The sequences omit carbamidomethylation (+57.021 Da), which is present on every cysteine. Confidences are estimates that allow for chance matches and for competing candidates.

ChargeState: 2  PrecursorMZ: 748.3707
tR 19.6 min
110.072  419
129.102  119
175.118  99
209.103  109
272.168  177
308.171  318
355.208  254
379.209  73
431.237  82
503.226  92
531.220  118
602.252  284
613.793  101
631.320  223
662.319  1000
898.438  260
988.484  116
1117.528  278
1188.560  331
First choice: LGHAENKDEMVPR
Conf.: secure, 99%
Mods: none | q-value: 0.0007 | Protein's organism: Dreissena polymorpha | Observed mass: 1494.727 Da
Peaks accounted for:
110.072  419 = immonium H
129.102  119 = unassigned
175.118  99 = y1
209.103  109 = int. HA
272.168  177 = y2
308.171  318 = b3
355.208  254 = unassigned
379.209  73 = b4
431.237  82 = unassigned
503.226  92 = unassigned
531.220  118 = unassigned
602.252  284 = unassigned
613.793  101 = unassigned
631.320  223 = y5
662.319  1000 = unassigned
898.438  260 = unassigned
988.484  116 = y8
1117.528  278 = y9
1188.560  331 = y10

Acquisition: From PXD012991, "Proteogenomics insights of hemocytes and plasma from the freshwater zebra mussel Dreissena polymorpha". The sample comes from Dreissena polymorpha. The peptides come from proteins digested with trypsin. The instrument was Q Exactive.